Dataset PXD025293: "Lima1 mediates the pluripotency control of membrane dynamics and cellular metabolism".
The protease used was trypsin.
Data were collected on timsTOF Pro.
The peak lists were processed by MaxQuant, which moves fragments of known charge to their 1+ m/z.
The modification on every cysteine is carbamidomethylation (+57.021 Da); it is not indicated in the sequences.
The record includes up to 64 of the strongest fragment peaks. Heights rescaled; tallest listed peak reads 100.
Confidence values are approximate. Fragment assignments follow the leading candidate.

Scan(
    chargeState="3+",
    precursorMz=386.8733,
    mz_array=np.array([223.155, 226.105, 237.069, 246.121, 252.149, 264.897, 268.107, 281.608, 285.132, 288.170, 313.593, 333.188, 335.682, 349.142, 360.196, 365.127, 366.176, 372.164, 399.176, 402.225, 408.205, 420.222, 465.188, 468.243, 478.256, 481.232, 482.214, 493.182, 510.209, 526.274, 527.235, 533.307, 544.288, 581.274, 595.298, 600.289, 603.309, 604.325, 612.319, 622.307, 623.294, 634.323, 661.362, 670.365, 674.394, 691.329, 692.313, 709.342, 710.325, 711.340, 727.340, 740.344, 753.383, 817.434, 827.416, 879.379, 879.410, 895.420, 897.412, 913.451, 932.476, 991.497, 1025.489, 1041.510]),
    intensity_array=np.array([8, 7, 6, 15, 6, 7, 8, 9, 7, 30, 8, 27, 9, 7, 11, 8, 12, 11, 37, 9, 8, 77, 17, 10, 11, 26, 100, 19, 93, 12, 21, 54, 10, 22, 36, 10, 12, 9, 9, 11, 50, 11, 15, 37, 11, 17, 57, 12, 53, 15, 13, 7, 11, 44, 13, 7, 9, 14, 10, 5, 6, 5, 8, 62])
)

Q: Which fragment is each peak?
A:
333.188,y2
335.682,y5^2
399.176,int NFH
420.222,y3
527.235,int QNFH
533.307,y4
670.365,y5
817.434,y6

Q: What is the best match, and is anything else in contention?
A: VQNFHISWK
Estimated confidence: 0.98

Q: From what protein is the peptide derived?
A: Alpha-actinin-4 (Actn4, P57780), residues 186 to 194.

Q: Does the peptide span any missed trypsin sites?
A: Zero.

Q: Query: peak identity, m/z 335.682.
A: The peak at m/z 335.682 belongs to y5^2, i.e. the last 5 residues (HISWK), charge 2+.